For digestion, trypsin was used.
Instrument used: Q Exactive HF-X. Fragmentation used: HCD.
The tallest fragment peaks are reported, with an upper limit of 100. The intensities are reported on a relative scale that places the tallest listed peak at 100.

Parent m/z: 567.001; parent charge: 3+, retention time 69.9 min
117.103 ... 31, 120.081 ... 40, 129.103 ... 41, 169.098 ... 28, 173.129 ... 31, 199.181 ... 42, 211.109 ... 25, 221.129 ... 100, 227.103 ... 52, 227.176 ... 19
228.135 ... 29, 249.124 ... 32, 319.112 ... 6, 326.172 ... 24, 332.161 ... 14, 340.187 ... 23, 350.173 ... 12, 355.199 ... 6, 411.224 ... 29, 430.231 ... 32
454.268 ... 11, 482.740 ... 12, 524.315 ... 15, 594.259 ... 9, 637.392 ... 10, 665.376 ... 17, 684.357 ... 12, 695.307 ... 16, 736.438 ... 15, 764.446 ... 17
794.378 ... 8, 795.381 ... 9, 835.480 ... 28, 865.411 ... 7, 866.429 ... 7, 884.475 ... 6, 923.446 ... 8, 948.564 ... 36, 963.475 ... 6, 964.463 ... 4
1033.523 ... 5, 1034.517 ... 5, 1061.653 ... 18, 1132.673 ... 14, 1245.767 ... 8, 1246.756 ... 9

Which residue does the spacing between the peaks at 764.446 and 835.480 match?
Spacing 71.034 -> alanine (A), residue mass 71.037.

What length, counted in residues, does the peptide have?
A total of 15 residues.

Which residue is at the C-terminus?
That is lysine (K).

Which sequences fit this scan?
1) VQPELAILAVNTFRK | 0.99

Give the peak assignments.
665.376 y5 | 764.446 y6 | 835.480 y7 | 948.564 y8 | 1061.653 y9 | 1245.767 y11 | 736.438 y13++ | 228.135 b2 | 129.103 y1-H2O | 211.109 b2-NH3 | 340.187 internal-PEL | 411.224 internal-PELA | 637.392 internal-PELAIL | 120.081 imm. F

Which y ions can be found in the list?
y5, y6, y7, y8, y9, y11 and y13.

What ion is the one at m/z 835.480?
The ion at m/z 835.480 is y7, corresponding to the last 7 residues (AVNTFRK), charge 1+.

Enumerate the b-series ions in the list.
b2.

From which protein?
AP complex subunit beta (PF3D7_0528100, Q8I3I6), residues 79 to 93.